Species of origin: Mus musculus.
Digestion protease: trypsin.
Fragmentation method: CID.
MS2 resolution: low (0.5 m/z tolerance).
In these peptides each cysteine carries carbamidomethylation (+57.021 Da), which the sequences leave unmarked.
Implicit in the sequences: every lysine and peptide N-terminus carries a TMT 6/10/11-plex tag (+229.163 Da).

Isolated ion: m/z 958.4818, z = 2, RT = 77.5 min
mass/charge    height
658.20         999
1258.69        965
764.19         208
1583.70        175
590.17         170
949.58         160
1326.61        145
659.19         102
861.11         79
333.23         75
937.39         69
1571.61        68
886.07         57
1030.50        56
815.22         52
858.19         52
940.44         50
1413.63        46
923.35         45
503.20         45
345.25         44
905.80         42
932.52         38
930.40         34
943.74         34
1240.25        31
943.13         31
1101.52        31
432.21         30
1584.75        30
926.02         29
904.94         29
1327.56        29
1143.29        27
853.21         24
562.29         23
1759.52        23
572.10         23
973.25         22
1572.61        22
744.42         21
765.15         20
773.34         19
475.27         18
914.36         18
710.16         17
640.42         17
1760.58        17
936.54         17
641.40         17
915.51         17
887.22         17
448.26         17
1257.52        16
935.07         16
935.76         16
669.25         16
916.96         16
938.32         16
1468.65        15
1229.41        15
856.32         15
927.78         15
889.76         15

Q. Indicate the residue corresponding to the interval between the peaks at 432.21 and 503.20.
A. gap=70.99; residue=alanine (A); residue mass=71.04

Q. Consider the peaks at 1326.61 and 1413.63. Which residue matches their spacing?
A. Observed difference: 87.02. Matching residue: serine (S). Residue mass: 87.03.

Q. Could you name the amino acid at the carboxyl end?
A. Arginine, symbol R.

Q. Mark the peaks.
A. 333.23: y3 | 345.25: b1 | 432.21: b2 | 503.20: b3 | 562.29: a4 | 572.10: b4-H2O | 590.17: b4 | 658.20: y6 | 659.19: y6 M+1 | 744.42: b6 | 773.34: y7 | 815.22: b7 | 949.58: precursor-H2O(2+) | 973.25: b9 | 1101.52: y11 | 1258.69: b12 | 1326.61: y14 | 1413.63: y15 | 1468.65: b14 | 1571.61: y17 | 1572.61: y17 M+1 | 1583.70: b15 | 1584.75: b15 M+1

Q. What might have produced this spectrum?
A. DSASPGAASGLDPLDSAR
Match confidence: 99%

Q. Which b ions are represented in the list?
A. b1, b2, b3, b4, b6, b7, b9, b12, b14 and b15.